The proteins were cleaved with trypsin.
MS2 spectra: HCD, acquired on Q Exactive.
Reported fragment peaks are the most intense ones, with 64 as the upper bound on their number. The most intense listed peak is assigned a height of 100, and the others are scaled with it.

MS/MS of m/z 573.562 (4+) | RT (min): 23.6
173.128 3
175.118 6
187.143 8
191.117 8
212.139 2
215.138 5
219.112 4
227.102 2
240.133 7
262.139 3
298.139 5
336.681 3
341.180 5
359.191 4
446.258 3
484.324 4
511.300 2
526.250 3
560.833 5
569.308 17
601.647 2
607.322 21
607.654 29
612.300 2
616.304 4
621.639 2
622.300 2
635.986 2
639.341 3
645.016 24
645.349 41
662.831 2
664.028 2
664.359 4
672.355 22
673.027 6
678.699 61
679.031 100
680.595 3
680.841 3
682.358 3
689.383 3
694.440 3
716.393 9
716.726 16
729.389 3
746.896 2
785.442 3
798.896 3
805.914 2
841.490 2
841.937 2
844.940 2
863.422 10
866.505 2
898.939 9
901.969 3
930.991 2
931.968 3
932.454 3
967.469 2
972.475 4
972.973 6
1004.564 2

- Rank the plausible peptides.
  GSITINGRDQEVYFARPVLR
Match confidence: 99%
Other possibilities: none in contention

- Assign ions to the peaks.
  175.118 is y_1, 240.133 is b_3-18, 341.180 is b_4-18, 359.191 is b_4, 484.324 is y_4, 511.300 is y_8^2+, 560.833 is y_9^2+, 569.308 is y_14^3+, 607.322 is y_15^3+, 607.654 is y_15^3+ 13C, 645.016 is y_16^3+, 645.349 is y_16^3+ 13C, 678.699 is y_17^3+, 679.031 is y_17^3+ 13C, 689.383 is y_11^2+, 694.440 is y_6-17, 716.393 is y_18^3+, 716.726 is y_18^3+ 13C, 746.896 is y_12^2+, 844.940 is y_14-17^2+, 901.969 is y_15-17^2+, 1004.564 is y_8-17

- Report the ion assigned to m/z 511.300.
  That peak, m/z 511.300, is y_8^2+: the last 8 residues (YFARPVLR), charge 2+.